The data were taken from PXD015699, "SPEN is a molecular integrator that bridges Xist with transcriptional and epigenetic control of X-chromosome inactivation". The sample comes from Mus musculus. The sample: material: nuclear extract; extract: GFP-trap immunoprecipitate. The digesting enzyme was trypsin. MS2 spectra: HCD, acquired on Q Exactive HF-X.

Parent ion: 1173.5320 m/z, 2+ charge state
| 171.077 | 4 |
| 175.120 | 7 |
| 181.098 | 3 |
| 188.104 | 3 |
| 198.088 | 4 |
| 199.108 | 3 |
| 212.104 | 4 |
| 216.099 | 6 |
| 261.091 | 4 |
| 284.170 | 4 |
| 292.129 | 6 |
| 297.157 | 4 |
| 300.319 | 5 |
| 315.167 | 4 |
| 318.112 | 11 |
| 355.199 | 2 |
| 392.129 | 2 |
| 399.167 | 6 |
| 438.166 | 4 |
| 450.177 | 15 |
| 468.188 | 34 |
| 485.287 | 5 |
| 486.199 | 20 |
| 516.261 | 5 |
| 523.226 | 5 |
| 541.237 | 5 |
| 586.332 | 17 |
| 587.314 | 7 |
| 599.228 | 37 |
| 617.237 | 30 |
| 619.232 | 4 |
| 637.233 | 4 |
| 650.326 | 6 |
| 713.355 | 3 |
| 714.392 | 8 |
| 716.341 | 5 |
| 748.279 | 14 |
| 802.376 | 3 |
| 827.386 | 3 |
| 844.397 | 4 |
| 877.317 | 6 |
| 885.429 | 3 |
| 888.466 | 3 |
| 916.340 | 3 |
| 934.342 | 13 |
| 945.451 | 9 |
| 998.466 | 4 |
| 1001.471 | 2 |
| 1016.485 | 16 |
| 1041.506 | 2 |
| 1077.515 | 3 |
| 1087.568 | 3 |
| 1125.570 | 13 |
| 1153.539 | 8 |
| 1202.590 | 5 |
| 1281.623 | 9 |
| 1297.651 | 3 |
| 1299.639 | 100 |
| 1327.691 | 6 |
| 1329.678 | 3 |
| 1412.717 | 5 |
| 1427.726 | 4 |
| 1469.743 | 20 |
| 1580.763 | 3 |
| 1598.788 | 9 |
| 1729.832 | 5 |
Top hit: [Gln->pyro-Glu]-QWTSMMEGLPSVATQEATMHK
Assignment confidence: high, 99%
Alternative assignments: nothing close
Mods: cyclisation to pyroglutamate on the N-terminus | Calculated monoisotopic mass: 2345.0490 Da | Precursor mass error: +0.2 ppm | Matched intensity: 67% | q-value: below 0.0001 | Order not shown by the fragments: Q1-T3, S11-V12, E16-A17, T18-M19, H20-K21
Fragment annotation:
  261.091 int ME
  284.170 y2
  318.112 int MEG
  355.199 int GLPS
  392.129 int MME
  399.167 b3
  468.188 b4-H2O
  486.199 b4
  516.261 y4
  599.228 b5-H2O
  617.237 b5
  650.326 y12^2
  716.341 y6
  748.279 b6
  844.397 y7
  877.317 b7
  916.340 b8-H2O
  934.342 b8
  945.451 y8
  998.466 y9-H2O
  1016.485 y9
  1202.590 y11
  1281.623 y12-H2O
  1299.639 y12
  1412.717 y13
  1469.743 y14
  1580.763 y15-H2O
  1598.788 y15
  1729.832 y16